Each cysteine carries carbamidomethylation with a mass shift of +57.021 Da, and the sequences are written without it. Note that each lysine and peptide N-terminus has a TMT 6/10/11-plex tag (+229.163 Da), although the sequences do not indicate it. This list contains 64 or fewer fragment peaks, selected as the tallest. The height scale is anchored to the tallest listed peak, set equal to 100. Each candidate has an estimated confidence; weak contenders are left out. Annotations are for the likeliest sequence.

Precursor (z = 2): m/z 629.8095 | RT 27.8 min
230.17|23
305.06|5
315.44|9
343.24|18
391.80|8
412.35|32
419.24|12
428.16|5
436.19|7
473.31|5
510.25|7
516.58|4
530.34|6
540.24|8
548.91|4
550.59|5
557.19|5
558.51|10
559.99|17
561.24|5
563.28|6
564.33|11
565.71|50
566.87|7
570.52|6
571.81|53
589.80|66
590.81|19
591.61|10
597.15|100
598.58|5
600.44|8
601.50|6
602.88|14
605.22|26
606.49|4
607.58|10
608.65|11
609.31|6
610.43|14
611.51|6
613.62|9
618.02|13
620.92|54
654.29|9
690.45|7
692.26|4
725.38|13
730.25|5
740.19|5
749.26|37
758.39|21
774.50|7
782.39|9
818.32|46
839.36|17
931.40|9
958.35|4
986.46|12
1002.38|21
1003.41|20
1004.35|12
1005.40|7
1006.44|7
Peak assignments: [(305.06, "y2-NH3"), (343.24, "b1"), (412.35, "b2-H3PO4"), (436.19, "y4"), (510.25, "b2"), (540.24, "b4-H3PO4"), (564.33, "y6"), (597.15, "b5-H3PO4"), (620.92, "precursor-H2O++"), (654.29, "b6-H3PO4"), (692.26, "y8"), (725.38, "b7-H3PO4"), (749.26, "y9"), (782.39, "b8-H3PO4"), (818.32, "y10-H3PO4"), (839.36, "b9-H3PO4"), (986.46, "b10-H3PO4")]
Leading candidate: LS[+79.9663]GAGGAGGFR (secure, 99%)
PTMs: phosphorylation on S2 | Elemental formula: C48[13C]4H85N15[15N]O18P | Theoretical neutral mass: 1257.6070 Da | Explained intensity: 40% | Cleavages seen: 5 of 10 | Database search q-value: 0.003 | From protein: Alpha-internexin (INA, Q16352) | Position in protein: 29-39 | Species: Homo sapiens | Precursor neutral mass: 1257.604 Da | Residues whose order the peaks leave open: A4-G5, G6-A7, G8-R11

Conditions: Sampled organism(s): Homo sapiens. Sample conditions: strain: HEK293T; material: cells; extract: phosphopeptide enrichment (Fe-NTA); fraction: 5. The peptides result from digestion with trypsin. The instrument was Orbitrap Fusion Lumos, and the fragmentation method was CID. Fragment tolerance: 0.5 m/z.